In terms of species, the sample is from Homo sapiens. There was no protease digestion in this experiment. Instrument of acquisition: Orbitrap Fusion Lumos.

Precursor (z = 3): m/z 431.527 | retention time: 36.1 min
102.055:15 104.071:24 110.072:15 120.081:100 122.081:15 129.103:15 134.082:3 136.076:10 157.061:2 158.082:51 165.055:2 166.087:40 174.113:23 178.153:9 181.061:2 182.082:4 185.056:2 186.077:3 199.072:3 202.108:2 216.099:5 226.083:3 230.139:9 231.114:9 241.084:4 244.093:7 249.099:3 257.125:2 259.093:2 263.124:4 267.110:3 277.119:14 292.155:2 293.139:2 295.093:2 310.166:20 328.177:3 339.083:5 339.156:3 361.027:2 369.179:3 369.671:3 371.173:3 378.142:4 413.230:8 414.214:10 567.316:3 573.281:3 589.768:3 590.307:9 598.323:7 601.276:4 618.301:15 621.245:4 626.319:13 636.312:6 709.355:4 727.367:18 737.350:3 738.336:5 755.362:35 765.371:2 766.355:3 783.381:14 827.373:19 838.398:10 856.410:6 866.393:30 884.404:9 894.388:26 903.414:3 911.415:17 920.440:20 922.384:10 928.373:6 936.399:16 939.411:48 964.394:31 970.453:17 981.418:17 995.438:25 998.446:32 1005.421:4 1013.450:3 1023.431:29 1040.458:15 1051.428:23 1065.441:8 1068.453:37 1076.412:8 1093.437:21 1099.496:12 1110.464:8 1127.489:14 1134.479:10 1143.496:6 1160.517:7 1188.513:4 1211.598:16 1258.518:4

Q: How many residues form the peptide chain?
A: Length: 10 residues.

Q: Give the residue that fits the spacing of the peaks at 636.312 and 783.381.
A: The difference is 147.069, which corresponds to phenylalanine (F), residue mass 147.068.

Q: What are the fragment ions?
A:
m/z 166.087: y1
m/z 636.312: y5
m/z 783.381: y6
m/z 920.440: y7
m/z 589.768: y9(2+)
m/z 244.093: b2
m/z 998.446: b8
m/z 1127.489: b9
m/z 277.119: y2-H2O
m/z 618.301: y5-H2O
m/z 765.371: y6-H2O
m/z 766.355: y6-NH3
m/z 903.414: y7-NH3
m/z 1160.517: y9-H2O
m/z 226.083: b2-H2O
m/z 981.418: b8-NH3
m/z 1110.464: b9-NH3
m/z 216.099: a2
m/z 970.453: a8
m/z 1099.496: a9
m/z 102.055: imm. E
m/z 110.072: imm. H
m/z 120.081: imm. F

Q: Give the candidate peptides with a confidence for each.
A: NEEHFRGQEF, high

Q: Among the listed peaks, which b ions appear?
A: b2, b8 and b9.

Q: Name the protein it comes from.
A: Methionine synthase (MTR, Q99707), residues 47 to 56.

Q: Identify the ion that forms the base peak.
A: The identity of the m/z 120.081 peak is imm. F: the immonium ion of phenylalanine.

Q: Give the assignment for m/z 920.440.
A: m/z 920.440 is assigned as y7, that is, the last 7 residues (HFRGQEF), charge 1+.